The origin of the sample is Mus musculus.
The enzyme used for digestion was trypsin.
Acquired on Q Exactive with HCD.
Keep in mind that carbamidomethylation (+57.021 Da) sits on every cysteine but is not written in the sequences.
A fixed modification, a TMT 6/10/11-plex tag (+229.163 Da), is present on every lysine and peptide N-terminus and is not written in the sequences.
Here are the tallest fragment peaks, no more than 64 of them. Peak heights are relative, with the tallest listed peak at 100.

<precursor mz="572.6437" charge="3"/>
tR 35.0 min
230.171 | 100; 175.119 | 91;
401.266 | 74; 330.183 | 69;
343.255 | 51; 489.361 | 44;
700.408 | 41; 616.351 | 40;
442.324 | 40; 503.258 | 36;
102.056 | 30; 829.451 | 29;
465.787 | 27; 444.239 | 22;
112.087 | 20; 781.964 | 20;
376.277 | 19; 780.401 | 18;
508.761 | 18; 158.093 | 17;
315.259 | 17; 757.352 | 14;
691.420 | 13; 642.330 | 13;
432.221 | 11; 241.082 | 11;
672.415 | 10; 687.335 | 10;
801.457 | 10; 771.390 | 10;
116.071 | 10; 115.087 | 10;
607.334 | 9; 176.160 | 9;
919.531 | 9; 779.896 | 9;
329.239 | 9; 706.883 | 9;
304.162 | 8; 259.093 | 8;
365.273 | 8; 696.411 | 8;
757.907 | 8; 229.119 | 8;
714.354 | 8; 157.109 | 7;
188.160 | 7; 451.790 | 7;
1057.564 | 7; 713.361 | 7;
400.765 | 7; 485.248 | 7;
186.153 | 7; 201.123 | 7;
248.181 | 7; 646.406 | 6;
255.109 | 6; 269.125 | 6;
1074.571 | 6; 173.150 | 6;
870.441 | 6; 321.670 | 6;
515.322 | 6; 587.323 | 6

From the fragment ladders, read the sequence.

Precursor (3+) at m/z 572.6437: neutral mass 1714.909 Da.

y ions in order from the C-terminus, measured from water plus a proton (19.018):
y1 175.119: +156.101 = R
y2 304.162: +129.043 = E
y3 432.221: +128.059 = Q
y4 503.258: +71.037 = A
Delta (MH+ - last y): 1212.66 = a stretch of undetermined residues

Start at 1.007 (a proton) and follow the b series from the N-terminus:
b1 343.255: +342.248 = L/I with the terminal +229.16
b2 442.324: +99.069 = V
b4 700.408: +258.084 = tentatively E + E
b5 829.451: +129.043 = E
b7 1057.564: +228.113 = tentatively D + L/I, or E + V, or M + P, order unknown

Across the two ladders, b 1057.564 to the complement of y 503.258: 156.10 = R

Reading, N- to C-terminus: LV{258.084}E{228.113}RAQER (unresolved stretches are given as masses). I and L are not distinguished.

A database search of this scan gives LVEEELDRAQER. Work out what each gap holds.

Gap 258.084 -> EE (258.085)
Gap 228.113 -> LD (228.111)
The peptide's calculated mass is 1714.905 Da.

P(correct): 0.99
Assigned peaks:
175.12 y1
304.16 y2
432.22 y3
503.26 y4
330.18 y5(2+)
444.24 y7(2+)
508.76 y8(2+)
687.34 y11(2+)
343.26 b1
442.32 b2
700.41 b4
829.45 b5
1057.56 b7
607.33 b8(2+)
706.88 b10(2+)
157.11 y1-18
158.09 y1-17
485.25 y4-18
642.33 y5-17
321.67 y5-17(2+)
757.35 y6-17
870.44 y7-17
315.26 a1
672.42 a4
801.46 a5
201.12 internal-VE-28
229.12 internal-VE
241.08 internal-EE-18
259.09 internal-EE
102.06 immonium E
112.09 immonium R-17
230.17 tag ion